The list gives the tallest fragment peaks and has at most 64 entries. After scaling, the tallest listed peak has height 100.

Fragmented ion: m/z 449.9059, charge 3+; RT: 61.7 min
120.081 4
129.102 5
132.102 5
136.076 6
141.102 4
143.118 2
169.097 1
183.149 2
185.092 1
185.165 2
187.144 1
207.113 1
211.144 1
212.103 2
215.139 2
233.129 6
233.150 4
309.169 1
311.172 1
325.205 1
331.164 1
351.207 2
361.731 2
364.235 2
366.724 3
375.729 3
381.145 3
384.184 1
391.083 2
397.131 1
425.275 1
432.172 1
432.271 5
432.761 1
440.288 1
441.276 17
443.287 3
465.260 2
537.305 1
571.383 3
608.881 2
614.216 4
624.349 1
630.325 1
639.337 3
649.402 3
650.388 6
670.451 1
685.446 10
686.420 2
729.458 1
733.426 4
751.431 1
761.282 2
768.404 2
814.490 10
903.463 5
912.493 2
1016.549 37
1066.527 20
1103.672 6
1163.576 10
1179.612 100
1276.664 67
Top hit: APYSDELRQRL - 0.99
Elemental formula: C58H94N18O19 | Calculated mass: 1346.6943 Da | Backbone bonds with an ion: 7 of 10 | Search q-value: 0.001 | From protein: Apolipoprotein A-I (APOA1, P02647) | Protein positions: 188-198 | Taxon: Homo sapiens
Fragment ions:
| m/z | ion |
|---|---|
| 132.10 | y1 |
| 136.08 | imm Y |
| 141.10 | a2 |
| 169.10 | b2 |
| 465.26 | y7++ |
| 630.33 | y10-NH3++ |
| 685.45 | y5 |
| 814.49 | y6 |
| 912.49 | y7-NH3 |
| 1016.55 | y8 |
| 1179.61 | y9 |
| 1276.66 | y10 |

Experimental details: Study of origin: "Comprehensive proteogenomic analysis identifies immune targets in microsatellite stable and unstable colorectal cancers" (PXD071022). The sample analysed here came from Homo sapiens. Recorded for this sample: material: primary tumor tissue (colon); clinical group: colorectal adenocarcinoma; extract: HLA class I peptides (W6/32 immunoprecipitation). Data were acquired on peptides that had not been treated with a protease. The spectra were recorded on Orbitrap Ascend.